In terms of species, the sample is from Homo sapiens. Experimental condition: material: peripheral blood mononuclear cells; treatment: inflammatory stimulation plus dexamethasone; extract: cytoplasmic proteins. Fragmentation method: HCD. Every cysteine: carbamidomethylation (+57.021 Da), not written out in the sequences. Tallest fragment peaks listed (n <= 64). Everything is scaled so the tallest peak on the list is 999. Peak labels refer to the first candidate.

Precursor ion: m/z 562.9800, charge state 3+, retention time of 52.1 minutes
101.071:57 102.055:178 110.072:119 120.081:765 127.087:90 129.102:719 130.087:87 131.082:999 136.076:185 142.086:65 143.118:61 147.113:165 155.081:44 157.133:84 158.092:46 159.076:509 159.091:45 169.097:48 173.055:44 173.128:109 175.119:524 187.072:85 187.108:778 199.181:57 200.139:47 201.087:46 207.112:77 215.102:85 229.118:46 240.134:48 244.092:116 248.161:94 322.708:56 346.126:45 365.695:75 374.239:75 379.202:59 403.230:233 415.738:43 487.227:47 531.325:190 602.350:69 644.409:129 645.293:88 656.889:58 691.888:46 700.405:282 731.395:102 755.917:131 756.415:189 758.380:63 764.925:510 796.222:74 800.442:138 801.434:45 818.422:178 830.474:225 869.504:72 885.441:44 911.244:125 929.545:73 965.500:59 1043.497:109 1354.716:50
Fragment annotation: 175.119 [y1 +R] | 403.230 [y3 +LD] | 531.325 [y4 +K] | 644.409 [y5 +L] | 322.708 [y5 2+] | 830.474 [y7 +GE] | 415.738 [y7 2+] | 929.545 [y8 +V] | 656.889 [y11 2+ +NRL] | 700.405 [y12 2+ +S] | 764.925 [y13 2+ +E] | 800.442 [y14 2+ +A] | 159.076 [b2 +SA] | 645.293 [b6] | 758.380 [b7 +L] | 158.092 [y1-NH3] | 691.888 [y12-NH3 2+] | 755.917 [y13-H2O 2+] | 131.082 [a2] | 187.072 [internal GE] | 201.087 [internal AE] | 229.118 [internal LD] | 487.227 [internal ESNR] | 102.055 [Imm-E] | 756.415 [y13-H2O 2+ isotope]
Leading candidate: SAESNRLVGELKLDR
Confidence in the match: 90%
Also possible: none
Chemical formula: C70H123N23O25 | Precursor mass error: +7.2 ppm | Backbone bonds with an ion: 11 of 14 | Source protein: Bactericidal permeability-increasing protein (BPI, P17213) | Location: 400-414 | Protein's organism: Homo sapiens